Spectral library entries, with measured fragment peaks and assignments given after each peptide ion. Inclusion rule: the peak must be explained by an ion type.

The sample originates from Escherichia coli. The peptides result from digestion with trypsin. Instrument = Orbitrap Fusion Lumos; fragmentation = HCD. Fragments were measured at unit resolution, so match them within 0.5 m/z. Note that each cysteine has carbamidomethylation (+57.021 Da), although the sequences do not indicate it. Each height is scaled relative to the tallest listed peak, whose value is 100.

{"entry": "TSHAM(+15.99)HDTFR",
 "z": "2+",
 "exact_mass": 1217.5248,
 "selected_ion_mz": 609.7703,
 "mz": [110.19,175.07,308.16,326.15,369.20,397.22,423.27,515.84,538.30,600.87,675.31,676.30,822.52,893.48,894.39],
 "intensity": [34,71,47,65,18,40,54,100,38,79,69,15,25,40,18],
 "ann": ["imm. H","y(1)","b(3)-H2O","b(3)","a(4)","b(4)","y(3)","y(8) 2+","y(4)","precursor-H2O 2+","y(5)","y(5) 13C","y(6)","y(7)","y(7) 13C"]}
Reliability: almost certain, 99%